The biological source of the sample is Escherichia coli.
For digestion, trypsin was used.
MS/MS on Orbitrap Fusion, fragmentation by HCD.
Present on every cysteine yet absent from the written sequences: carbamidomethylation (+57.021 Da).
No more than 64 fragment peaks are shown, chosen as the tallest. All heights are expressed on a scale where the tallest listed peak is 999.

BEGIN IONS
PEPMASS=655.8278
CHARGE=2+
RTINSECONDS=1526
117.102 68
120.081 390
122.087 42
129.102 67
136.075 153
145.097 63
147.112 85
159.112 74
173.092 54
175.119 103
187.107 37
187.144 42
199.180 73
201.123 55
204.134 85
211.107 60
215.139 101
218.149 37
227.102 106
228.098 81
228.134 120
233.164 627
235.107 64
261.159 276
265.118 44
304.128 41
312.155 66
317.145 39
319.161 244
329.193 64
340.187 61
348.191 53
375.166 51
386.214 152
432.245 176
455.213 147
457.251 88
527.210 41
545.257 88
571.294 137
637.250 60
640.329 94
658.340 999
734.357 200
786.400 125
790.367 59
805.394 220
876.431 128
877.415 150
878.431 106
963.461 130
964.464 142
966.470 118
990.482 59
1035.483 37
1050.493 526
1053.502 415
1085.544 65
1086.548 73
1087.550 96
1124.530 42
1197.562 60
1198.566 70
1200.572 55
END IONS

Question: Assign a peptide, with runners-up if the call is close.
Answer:
* IFSSAAYNAGPGR (99%)

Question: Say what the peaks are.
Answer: {"imm(F)": 120.081, "imm(Y)": 136.075, "y1": 175.119, "a2": 233.164, "internal FS": 235.107, "b2": 261.159, "internal SSAA": 317.145, "y3": 329.193, "b3": 348.191, "y4": 386.214, "y5": 457.251, "y6": 571.294, "y7": 734.357, "y8": 805.394, "y9": 876.431, "y10": 963.461, "y10 isotope": 964.464, "y11": 1050.493, "y12": 1197.562, "y12 isotope": 1198.566}